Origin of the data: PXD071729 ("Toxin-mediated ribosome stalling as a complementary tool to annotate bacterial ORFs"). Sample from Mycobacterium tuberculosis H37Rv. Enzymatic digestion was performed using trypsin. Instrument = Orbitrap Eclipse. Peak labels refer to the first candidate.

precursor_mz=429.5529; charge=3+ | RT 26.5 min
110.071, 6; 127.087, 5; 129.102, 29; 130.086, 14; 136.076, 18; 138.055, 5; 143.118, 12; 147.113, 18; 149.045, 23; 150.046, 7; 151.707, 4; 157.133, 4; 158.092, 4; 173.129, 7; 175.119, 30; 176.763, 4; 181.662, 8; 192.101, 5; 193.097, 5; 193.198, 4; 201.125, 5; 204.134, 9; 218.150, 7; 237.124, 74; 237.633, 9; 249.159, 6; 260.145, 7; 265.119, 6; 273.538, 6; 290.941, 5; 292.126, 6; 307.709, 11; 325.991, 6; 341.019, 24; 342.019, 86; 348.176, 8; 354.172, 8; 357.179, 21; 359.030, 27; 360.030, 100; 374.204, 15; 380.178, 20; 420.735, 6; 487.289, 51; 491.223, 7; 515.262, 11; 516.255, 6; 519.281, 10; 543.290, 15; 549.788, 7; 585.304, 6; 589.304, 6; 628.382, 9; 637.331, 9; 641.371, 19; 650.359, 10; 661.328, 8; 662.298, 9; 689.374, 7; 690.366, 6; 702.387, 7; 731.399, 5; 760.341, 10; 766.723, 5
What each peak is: 147.11 (y1 +K), 218.15 (y2 +A), 637.33 (y7), 519.28 (b4), 260.15 (b4^2), 354.17 (b6^2 +MG), 129.10 (y1-H2O), 130.09 (y1-NH3), 201.13 (y2-NH3), 491.22 (b9-NH3^2), 110.07 (imm(H)), 136.08 (imm(Y))
Leading candidate: QRPHMGAYGAAK
Assignment confidence: 90%
Modifications: none; Molecular formula: C55H87N19O15S; Monoisotopic mass: 1285.6350 Da; Share of listed intensity explained: 15%; Cleavages seen: 5 of 11; Protein's organism: Mycobacterium tuberculosis; Precursor neutral mass: 1285.637 Da